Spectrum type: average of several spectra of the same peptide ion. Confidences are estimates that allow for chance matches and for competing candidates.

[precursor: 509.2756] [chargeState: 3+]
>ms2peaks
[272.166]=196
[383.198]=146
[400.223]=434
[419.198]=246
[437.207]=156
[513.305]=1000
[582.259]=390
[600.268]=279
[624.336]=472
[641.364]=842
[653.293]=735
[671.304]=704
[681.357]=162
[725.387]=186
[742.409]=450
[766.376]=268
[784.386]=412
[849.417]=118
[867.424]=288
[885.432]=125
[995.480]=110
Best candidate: EVAHYALTQIQPR (very high, 99%)
Mods: none
Ions assigned:
y2 272.17
y3-NH3 383.20
y3 400.22
b4-H2O 419.20
b4 437.21
y4 513.31
b5-H2O 582.26
b5 600.27
y5-NH3 624.34
y5 641.36
b6-H2O 653.29
b6 671.30
y6-NH3 725.39
y6 742.41
b7-H2O 766.38
b7 784.39
b8-H2O 867.42
b8 885.43
b9-H2O 995.48

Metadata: Sample origin: Zea mays. MS/MS fragmentation: CID.